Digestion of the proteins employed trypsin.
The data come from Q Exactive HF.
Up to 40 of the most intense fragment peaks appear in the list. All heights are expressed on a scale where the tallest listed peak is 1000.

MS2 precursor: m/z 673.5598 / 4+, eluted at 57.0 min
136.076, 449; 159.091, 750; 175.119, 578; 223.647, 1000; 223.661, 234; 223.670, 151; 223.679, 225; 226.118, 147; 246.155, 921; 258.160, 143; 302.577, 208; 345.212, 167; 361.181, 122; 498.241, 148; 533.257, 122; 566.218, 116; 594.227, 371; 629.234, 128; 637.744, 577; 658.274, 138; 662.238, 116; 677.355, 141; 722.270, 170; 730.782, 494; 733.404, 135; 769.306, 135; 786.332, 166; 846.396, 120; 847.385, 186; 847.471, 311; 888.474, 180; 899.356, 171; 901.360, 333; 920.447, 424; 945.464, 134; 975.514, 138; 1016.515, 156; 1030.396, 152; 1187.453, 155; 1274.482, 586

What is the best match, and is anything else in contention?
* IKQYTDNGIVVWSGNDDQC[Carbamidomethyl]HDAR [0.99]

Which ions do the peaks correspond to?
175.12 [y1] | 246.16 [y2] | 361.18 [y3] | 498.24 [y4] | 658.27 [y5] | 786.33 [y6] | 901.36 [y7] | 1187.45 [y10] | 594.23 [y10++] | 1274.48 [y11] | 637.74 [y11++] | 730.78 [y12++] | 920.45 [b8] | 769.31 [y6-NH3] | 629.23 [y11-NH3++] | 722.27 [y12-NH3++] | 846.40 [b7-NH3] | 1016.52 [b9-NH3] | 136.08 [immonium Y] | 159.09 [immonium W]

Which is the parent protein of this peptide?
4-hydroxy-tetrahydrodipicolinate synthase (KK1_018872, A0A151TB47), residues 228 to 250.